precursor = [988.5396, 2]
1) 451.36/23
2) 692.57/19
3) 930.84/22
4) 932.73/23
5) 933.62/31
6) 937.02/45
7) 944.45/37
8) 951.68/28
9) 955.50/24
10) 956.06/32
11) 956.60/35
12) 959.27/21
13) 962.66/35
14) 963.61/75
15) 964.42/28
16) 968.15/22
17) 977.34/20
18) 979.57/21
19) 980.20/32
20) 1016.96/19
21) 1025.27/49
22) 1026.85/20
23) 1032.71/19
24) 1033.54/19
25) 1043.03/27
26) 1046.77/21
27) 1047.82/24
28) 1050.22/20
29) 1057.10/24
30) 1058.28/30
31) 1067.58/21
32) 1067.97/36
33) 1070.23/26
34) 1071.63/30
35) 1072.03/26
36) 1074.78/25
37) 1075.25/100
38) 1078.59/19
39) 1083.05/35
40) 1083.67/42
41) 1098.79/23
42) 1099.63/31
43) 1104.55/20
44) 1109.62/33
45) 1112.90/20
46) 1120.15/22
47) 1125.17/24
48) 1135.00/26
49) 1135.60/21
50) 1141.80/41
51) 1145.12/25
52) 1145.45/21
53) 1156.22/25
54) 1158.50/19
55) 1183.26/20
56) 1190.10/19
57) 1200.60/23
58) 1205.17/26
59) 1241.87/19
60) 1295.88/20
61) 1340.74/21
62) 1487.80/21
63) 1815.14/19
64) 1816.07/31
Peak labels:
451.36,y1+ +K(+304.21)
1340.74,y9+
1487.80,y10+ +F
1067.58,b7+
1295.88,b9+ +NN
1078.59,y6-NH3+
1135.60,y7-NH3+
979.57,precursor-H2O++
Suggested sequence: (+304.21)-ALFTSGWNNTEK(+304.21)
P(correct): 0.90
Alternative assignments: none
Modifications: a TMTpro tag on the N-terminus and a TMTpro tag on K12
Calculated monoisotopic mass: 1975.0660 Da
Matched intensity: 9%
Backbone bonds with an ion: 5 of 11
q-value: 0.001
Source protein: Kelch-like protein 10 (KLHL10, G7NIJ7)
Residues: 66-77
Species: Macaca mulatta
Observed mass: 1975.065 Da
Order not fixed by the main ion series: A1-L2, T4-W7, T10-E11

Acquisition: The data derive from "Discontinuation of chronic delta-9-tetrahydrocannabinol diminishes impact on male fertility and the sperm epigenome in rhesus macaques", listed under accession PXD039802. Taxonomy: Macaca mulatta. Conditions of this sample: run type: fraction series; material: seminal fluid; mixed conditions: pre-THC, moderate THC, heavy THC and post-discontinuation samples plus pooled reference. Digest: trypsin. Mass spectrometer used: Orbitrap Fusion. Fragment tolerance: 0.5 m/z.